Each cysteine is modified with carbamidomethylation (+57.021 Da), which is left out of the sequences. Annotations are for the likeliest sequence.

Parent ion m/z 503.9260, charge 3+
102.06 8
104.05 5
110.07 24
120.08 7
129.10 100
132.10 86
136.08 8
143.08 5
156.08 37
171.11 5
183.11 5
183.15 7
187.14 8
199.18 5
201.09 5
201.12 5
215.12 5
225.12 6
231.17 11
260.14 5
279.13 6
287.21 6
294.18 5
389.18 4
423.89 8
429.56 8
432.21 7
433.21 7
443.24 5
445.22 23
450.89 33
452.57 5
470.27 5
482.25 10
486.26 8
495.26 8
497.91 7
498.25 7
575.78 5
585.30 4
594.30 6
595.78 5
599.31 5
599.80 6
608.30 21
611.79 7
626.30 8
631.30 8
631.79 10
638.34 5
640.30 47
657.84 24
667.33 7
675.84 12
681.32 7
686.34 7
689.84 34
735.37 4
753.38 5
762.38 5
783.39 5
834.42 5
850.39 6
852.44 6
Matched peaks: 132.10 (y_1 +L), 231.17 (y_2 +V), 260.14 (b_2 +KM), 389.18 (b_3 +E), 575.78 (b_10^2), 640.30 (b_11^2 +E), 689.84 (b_12^2 +V), 631.30 (b_11-18^2), 631.79 (b_11-17^2), 681.32 (b_12-17^2), 498.25 (precursor-17^3), 102.06 (imm E), 104.05 (imm M)
Candidate: KMEESM[+15.9949]KKAAEVL (90%)
Chemical formula: C63H112N16O22S2
Precursor error: -1.1 ppm
Matched intensity: 30%
Backbone bonds with an ion: 5 of 12
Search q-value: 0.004
Protein match: Heterogeneous nuclear ribonucleoprotein M (HNRNPM, P52272)
Taxon: Homo sapiens
Order taken from the database: K1-M2, E4-A10

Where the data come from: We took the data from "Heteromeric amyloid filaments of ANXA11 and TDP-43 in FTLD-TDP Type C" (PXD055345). Organism: Homo sapiens. Recorded for this sample: material: prefrontal cortex, sarkosyl-insoluble filament extract; clinical group: FTLD-TDP type C; extract: sarkosyl-insoluble, chymotrypsin digest; fraction: 2. Protein cleavage by chymotrypsin. Instrument = Q Exactive Plus; fragmentation = HCD.